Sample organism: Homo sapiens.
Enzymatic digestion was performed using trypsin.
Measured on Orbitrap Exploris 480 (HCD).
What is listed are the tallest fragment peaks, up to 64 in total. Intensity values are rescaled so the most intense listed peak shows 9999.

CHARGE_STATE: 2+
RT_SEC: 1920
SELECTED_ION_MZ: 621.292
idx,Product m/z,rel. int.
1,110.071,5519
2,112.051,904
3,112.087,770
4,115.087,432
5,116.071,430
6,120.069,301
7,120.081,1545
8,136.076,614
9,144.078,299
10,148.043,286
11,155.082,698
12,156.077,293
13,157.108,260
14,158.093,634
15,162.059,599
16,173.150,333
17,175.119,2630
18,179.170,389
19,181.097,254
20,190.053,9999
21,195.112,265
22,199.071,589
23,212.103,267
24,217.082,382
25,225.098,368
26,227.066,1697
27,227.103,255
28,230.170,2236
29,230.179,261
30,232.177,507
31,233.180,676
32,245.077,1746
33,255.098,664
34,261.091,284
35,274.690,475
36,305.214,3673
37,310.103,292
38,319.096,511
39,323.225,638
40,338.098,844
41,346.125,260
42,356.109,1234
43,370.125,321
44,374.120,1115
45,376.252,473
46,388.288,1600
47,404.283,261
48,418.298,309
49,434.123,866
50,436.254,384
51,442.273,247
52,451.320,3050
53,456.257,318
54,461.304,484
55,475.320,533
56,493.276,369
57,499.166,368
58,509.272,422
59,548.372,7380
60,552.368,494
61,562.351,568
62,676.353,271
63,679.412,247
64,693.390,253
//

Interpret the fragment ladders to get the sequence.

For precursor m/z 621.292 and charge 2+: neutral mass 1240.569 Da.

y-ion ladder, read starting at the C-terminus, from H2O plus a proton (19.018):
y1 451.320: +432.302 = K(+304.21)
y2 548.372: +97.052 = P
y3 679.412: +131.040 = M
What is left from the last y ion to MH+: 562.16 = a gap, not read here

The b-ion series, read from the N-terminus, with a start of 1.007 (one proton):
b1 190.053: +189.046 = M(+15.99) with the terminal +42.01
b2 319.096: +129.043 = E
b3 434.123: +115.027 = D

Joining the ladders at b 434.123 and y 679.412: 129.05 = E

The matching sequence is (ac)-M(ox)EDEMPK(tmtpro), which has a calculated mass of 1240.564 Da.

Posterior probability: 0.99
Annotated peaks: y1 (451.320), y2 (548.372), y3 (679.412), b1 (190.053), b2 (319.096), b3 (434.123), b2-CH4SO (255.098), b3-CH4SO (370.125), b4-CH4SO (499.166), a1 (162.059), int EDE-H2O (356.109), int EDE (374.120), tag ion (305.214)